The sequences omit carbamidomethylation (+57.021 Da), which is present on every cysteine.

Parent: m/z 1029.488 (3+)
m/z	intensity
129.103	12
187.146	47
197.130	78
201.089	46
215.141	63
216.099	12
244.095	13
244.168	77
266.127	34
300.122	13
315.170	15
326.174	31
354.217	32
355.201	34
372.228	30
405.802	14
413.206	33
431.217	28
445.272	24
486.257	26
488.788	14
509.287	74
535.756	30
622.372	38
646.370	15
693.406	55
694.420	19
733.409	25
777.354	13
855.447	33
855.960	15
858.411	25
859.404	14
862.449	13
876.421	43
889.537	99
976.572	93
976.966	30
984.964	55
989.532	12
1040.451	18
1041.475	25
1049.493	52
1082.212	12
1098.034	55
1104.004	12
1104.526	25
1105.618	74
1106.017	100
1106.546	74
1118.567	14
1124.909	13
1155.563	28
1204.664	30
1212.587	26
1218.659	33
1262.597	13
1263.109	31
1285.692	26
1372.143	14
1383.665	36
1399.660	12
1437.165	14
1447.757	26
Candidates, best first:
- LTESMTNVLEGDSM[Oxidation]DQDVESPVAIHQPK: 99%
PTMs: oxidation on M14
Calculated monoisotopic mass: 3085.4220 Da
Bond coverage: 19 of 27
Protein: G protein-activated inward rectifier potassium channel 2 (KCNJ6, P48051)
Position in protein: 4-31
Neutral mass: 3085.442 Da
Residues the ladder does not order: L1-T2, G11-D15, Q16-D17, P21-V22, P27-K28
Peak labels:
m/z 129.103: y1-H2O
m/z 187.146: a2
m/z 197.130: b2-H2O
m/z 215.141: b2
m/z 216.099: internal TN
m/z 244.095: internal DQ
m/z 244.168: y2
m/z 266.127: internal HQ
m/z 315.170: internal TNV
m/z 326.174: b3-H2O
m/z 354.217: y3-H2O
m/z 355.201: y3-NH3
m/z 372.228: y3
m/z 413.206: b4-H2O
m/z 431.217: b4
m/z 445.272: y8++
m/z 488.788: y9++
m/z 509.287: y4
m/z 622.372: y5
m/z 646.370: internal PVAIHQ
m/z 693.406: y6
m/z 777.354: b7
m/z 858.411: b8-H2O
m/z 859.404: b8-NH3
m/z 876.421: b8
m/z 889.537: y8
m/z 976.572: y9
m/z 984.964: y18++
m/z 1049.493: y19++
m/z 1105.618: y10
m/z 1106.017: y20++
m/z 1118.567: b10
m/z 1155.563: y21++
m/z 1204.664: y11
m/z 1212.587: y22++
m/z 1263.109: y23++
m/z 1372.143: y25++
m/z 1447.757: y13

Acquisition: Sample origin: Homo sapiens. Proteins were cut into peptides with trypsin. Precursor fragmentation: HCD.